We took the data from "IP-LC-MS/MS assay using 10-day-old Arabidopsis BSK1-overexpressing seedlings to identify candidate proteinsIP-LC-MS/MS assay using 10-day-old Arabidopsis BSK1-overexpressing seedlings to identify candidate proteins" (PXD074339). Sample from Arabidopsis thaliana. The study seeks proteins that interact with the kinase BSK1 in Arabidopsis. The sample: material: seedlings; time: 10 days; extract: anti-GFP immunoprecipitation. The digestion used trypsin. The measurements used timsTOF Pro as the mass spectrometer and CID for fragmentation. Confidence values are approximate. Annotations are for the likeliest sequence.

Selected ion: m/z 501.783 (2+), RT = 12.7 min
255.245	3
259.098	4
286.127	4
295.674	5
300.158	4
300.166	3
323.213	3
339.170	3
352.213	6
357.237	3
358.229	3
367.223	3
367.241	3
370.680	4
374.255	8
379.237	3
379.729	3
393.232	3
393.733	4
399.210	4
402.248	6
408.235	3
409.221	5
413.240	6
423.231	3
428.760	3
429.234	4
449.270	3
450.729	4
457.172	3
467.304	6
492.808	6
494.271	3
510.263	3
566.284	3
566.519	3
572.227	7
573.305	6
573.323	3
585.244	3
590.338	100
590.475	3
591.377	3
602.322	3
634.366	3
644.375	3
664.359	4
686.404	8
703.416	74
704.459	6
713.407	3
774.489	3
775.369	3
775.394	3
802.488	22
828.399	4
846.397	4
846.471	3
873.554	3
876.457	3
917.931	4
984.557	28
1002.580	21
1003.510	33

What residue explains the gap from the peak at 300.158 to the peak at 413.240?
Difference 113.082, in line with leucine or isoleucine (L/I) (residue mass 113.084).

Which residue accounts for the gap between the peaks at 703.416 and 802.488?
The residue mass of valine (V) is 99.068, which matches the gap of 99.072.

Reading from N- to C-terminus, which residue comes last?
Arginine (R)

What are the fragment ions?
y6	703.416
y7	802.488
y3	374.255
y6²⁺	352.213
y5-NH3	573.305
b4	413.240
b3	300.158
y7-NH3²⁺	393.232

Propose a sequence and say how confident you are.
EAVLSEAKR (90%)

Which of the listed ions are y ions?
y3, y6 and y7.

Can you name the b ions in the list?
b3 and b4.

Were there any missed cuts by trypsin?
1 found, after K8.